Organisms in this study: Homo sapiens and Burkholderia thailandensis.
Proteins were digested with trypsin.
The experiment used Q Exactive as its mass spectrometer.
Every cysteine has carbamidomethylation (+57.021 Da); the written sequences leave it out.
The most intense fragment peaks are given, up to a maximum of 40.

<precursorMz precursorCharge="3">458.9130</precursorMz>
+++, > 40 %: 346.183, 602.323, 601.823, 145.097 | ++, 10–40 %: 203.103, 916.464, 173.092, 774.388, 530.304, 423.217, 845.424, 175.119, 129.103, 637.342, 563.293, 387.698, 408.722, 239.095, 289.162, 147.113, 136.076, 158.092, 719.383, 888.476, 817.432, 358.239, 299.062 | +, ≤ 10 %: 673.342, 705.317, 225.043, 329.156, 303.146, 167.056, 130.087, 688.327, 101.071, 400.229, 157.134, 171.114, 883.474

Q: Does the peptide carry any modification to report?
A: No, nothing to report.

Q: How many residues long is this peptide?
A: Peptide length = 14 residues.

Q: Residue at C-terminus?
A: R = arginine.

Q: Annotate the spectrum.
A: 136.076 (imm. Y), 145.097 (a2), 158.092 (y1-NH3), 171.114 (internal-LG), 173.092 (b2), 175.119 (y1), 289.162 (y3), 329.156 (y4-NH3), 346.183 (y4), 387.698 (b7++), 423.217 (b8++), 530.304 (y6), 563.293 (b12-H2O++), 601.823 (y12++), 602.323 (y12++ isotope), 637.342 (y13++), 774.388 (b7), 817.432 (a8), 845.424 (b8), 883.474 (y10), 916.464 (b9)

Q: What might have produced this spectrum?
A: {"TAYRPANAALGGGR": 0.99}

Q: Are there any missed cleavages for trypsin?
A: Zero missed sites.